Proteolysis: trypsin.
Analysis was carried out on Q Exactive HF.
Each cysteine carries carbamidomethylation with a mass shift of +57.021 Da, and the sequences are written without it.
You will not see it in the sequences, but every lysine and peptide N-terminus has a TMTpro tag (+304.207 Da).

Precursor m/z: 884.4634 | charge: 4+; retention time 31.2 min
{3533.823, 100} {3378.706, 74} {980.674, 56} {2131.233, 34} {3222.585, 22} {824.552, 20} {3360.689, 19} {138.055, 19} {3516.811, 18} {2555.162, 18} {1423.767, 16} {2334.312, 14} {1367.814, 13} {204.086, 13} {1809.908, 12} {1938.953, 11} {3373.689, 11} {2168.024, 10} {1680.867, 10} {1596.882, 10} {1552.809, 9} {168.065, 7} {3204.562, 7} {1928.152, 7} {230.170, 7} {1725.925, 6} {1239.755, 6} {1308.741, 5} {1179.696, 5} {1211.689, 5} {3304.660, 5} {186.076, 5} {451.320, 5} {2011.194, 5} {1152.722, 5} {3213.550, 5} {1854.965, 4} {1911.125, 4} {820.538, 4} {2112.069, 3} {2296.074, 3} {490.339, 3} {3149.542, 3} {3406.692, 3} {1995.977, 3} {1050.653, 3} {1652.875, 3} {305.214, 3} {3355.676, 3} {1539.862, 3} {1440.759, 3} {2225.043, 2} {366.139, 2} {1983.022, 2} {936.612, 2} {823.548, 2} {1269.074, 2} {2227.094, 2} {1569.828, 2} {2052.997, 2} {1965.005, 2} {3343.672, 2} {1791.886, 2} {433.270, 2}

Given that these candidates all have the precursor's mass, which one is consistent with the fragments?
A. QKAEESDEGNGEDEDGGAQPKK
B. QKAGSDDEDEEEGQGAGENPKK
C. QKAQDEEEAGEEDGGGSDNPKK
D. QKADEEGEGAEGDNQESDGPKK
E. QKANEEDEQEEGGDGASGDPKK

Chosen: E (QKANEEDEQEEGGDGASGDPKK). Ion types: b and y; matched: 5 for A, 5 for B, 8 for C, 12 for D and 28 for E.

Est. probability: 0.99
Annotated peaks: y3 (980.674); b19 (2555.162); b7 (1423.767); y8 (1367.814); b10 (1809.908); b11 (1938.953); b14 (2168.024); b9 (1680.867); y11 (1596.882); b8 (1552.809); y12 (1725.925); y6 (1239.755); b6 (1308.741); b5 (1179.696); y1 (451.320); y5 (1152.722); y13 (1854.965); y15 (2112.069); b16 (2296.074); b12 (1995.977); b4 (1050.653); a9 (1652.875); tag ion (305.214); y10 (1539.862); b15 (2225.043); y14 (1983.022); b3 (936.612); b19-H2O(2+) (1269.074); y16 (2227.094); b13 (2052.997); y14-H2O (1965.005); b10-H2O (1791.886); b1 (433.270)